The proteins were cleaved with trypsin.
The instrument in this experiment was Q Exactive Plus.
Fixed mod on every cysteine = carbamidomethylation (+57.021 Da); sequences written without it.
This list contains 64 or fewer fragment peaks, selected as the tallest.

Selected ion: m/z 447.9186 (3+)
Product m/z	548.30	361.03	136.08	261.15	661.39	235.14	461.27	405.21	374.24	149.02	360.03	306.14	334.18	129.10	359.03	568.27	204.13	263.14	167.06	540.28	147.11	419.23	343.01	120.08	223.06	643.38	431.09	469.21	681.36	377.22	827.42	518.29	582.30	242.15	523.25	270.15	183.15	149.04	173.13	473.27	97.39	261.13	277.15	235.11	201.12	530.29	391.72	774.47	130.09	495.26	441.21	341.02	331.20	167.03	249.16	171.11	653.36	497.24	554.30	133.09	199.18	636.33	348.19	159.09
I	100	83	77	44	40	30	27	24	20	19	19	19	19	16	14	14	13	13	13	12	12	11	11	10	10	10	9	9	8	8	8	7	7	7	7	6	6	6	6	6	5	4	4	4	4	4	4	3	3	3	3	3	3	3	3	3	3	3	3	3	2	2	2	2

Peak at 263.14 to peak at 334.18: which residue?
The observed gap, 71.04, agrees with the residue mass of alanine (A), 71.04.

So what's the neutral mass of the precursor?
The expression (m/z − 1.00728) × 3 evaluates to 1340.734 Da.

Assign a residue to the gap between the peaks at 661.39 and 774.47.
That is a gap of 113.08, so it matches leucine or isoleucine (L/I) (residue mass 113.08).

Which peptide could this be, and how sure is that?
YVAAYLLSSLGGK
Probability: 99%

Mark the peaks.
129.10 y1-H2O; 130.09 y1-NH3; 136.08 imm Y; 147.11 y1; 171.11 int(VA); 173.13 int(LS-CO); 201.12 int(LS); 204.13 y2; 235.11 int(AY); 235.14 a2; 242.15 int(VAA); 249.16 int(YL-CO); 261.15 y3; 263.14 b2; 277.15 int(YL); 306.14 int(AAY); 331.20 y7++; 334.18 b3; 348.19 int(AYL); 374.24 y4; 377.22 a4; 405.21 b4; 419.23 int(AAYL); 461.27 y5; 530.29 y6-H2O; 540.28 a5; 548.30 y6; 568.27 b5; 643.38 y7-H2O; 653.36 a6; 661.39 y7; 681.36 b6; 774.47 y8

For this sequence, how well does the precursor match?
The m/z should be 447.9186 in theory, so the error is 0.0 ppm.